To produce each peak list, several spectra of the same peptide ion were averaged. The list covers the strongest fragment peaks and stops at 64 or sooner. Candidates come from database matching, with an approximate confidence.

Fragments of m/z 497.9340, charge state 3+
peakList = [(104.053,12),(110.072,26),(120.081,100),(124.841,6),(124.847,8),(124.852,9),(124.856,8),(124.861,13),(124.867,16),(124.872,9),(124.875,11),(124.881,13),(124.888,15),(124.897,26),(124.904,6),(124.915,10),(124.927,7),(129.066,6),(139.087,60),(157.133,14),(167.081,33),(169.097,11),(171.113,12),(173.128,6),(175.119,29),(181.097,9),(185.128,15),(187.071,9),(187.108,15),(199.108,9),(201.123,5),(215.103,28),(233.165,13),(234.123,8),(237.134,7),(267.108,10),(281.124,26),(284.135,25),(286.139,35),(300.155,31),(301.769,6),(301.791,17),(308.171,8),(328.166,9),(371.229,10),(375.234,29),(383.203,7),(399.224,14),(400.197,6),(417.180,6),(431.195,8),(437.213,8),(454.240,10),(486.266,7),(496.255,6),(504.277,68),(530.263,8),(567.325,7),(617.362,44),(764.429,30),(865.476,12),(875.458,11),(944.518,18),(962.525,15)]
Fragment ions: 104.053 (imm(M)); 120.081 (imm(F)); 157.133 (int. AI-CO); 171.113 (int. PT-CO); 173.128 (int. TV-CO); 175.119 (y(1)+); 181.097 (int. PT-H2O); 185.128 (int. AI); 187.071 (int. DA); 187.108 (a(2)+); 199.108 (int. PT); 201.123 (int. TV); 215.103 (b(2)+); 286.139 (b(3)+); 300.155 (int. DAI); 371.229 (a(4)+); 375.234 (y(3)+); 399.224 (b(4)+); 431.195 (int. DAIM); 486.266 (y(4)-H2O+); 504.277 (y(4)+); 530.263 (b(5)+); 617.362 (y(5)+); 764.429 (y(6)+); 865.476 (y(7)+); 944.518 (y(8)-H2O+); 962.525 (y(8)+)
What it could be:
* VDAIMPTFIETVR: 0.70
* VN(+0.98)AIMPTFIETVR: 0.20

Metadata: The sample is from Escherichia coli. Precursor fragmentation: HCD.